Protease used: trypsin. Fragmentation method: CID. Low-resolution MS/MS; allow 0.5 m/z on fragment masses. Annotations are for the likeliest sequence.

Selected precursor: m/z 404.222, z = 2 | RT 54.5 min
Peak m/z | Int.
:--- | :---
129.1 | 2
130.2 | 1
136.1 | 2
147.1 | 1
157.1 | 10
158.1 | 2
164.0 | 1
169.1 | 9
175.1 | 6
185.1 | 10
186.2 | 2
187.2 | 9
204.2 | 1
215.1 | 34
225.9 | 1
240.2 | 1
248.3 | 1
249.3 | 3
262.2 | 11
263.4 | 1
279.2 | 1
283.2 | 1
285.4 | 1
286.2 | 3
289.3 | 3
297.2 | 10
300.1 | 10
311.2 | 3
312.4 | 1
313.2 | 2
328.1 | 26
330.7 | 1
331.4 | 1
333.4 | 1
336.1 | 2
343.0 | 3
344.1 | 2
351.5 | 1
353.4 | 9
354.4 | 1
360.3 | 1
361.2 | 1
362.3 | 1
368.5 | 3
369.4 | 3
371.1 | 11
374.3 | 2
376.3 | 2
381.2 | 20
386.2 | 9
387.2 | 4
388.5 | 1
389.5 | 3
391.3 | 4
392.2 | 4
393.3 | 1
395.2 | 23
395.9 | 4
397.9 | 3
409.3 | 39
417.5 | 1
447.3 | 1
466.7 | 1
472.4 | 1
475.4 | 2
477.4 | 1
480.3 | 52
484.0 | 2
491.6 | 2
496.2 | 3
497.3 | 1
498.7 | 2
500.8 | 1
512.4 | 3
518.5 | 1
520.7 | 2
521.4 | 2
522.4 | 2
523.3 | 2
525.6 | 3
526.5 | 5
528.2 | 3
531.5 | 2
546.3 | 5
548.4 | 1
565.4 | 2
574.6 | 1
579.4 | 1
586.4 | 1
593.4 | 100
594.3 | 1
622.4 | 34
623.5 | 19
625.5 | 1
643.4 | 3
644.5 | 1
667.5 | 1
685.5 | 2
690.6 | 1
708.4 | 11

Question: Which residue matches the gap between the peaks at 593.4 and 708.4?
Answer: Measured gap 115.0 versus residue mass 115.0: a match to aspartate (D).

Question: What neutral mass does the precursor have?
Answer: By the relation M = (m/z − 1.00728) × 2, M is 806.429 Da.

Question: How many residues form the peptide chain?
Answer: Its length is 7 residues.

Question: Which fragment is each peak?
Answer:
- 175.1: y1+ +R
- 262.2: y2+ +S
- 409.3: y3+ +F
- 480.3: y4+ +A
- 593.4: y5+ +L
- 297.2: y5++
- 708.4: y6+ +D
- 215.1: b2+ +VD
- 328.1: b3+ +L
- 546.3: b5+ +AF
- 157.1: y1-H2O+
- 391.3: y3-H2O+
- 392.2: y3-NH3+
- 381.2: b4-H2O+
- 528.2: b5-H2O+
- 187.2: a2+
- 300.1: a3+
- 395.2: precursor-H2O++
- 393.3: y3-NH3+ M+1
- 594.3: y5+ M+1

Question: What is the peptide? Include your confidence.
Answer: VDLAFSR
Reliability: 99%
Other contenders: none